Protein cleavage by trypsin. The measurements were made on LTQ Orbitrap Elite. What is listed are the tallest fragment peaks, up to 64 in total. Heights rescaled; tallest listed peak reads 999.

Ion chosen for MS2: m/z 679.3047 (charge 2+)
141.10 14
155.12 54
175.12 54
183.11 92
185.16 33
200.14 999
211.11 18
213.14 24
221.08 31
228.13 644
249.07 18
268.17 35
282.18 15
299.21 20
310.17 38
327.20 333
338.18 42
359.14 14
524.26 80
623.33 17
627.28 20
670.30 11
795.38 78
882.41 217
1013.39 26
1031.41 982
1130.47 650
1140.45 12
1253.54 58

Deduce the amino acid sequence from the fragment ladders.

In neutral form, the 2+ precursor at m/z 679.3047 has a mass of 1356.595 Da.

We read the y series from the C-terminus, starting from water plus a proton (19.018):
y1 175.12: +156.10 = R
y2 338.18: +163.06 = Y
y3 524.26: +186.08 = W
y4 623.33: +99.07 = V
y6 795.38: +172.05 = maybe D + G; order not shown
y7 882.41: +87.03 = S
y8 1031.41: +149.00 = C(+45.99)
y9 1130.47: +99.06 = V
Taking the last y ion from MH+ leaves 227.13 = maybe A + R, or L/I + N, or Q + V; order not shown

In the b series, reading runs from the N-terminus and begins at a proton (1.007):
b2 228.13: +227.12 = maybe A + R, or L/I + N, or Q + V; order not shown
b3 327.20: +99.07 = V

Partial sequence: (227.12 Da)VC[+45.9877]S(172.05 Da)VWYR.

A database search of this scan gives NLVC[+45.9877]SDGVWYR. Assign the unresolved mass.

The gap of 227.12 is NL, calculated 227.127.
The gap of 172.05 is DG, calculated 172.048.
The whole peptide comes to 1356.595 Da, against 1356.595 measured.

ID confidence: very high
Annotation: 175.12 = y1+; 200.14 = a2+; 211.11 = b2-NH3+; 221.08 = internal VC[+45.9877]-CO; 228.13 = b2+; 249.07 = internal VC[+45.9877]; 299.21 = a3+; 310.17 = b3-NH3+; 327.20 = b3+; 338.18 = y2+; 524.26 = y3+; 623.33 = y4+; 670.30 = p-H2O++; 795.38 = y6+; 882.41 = y7+; 1013.39 = y8-H2O+; 1031.41 = y8+; 1130.47 = y9+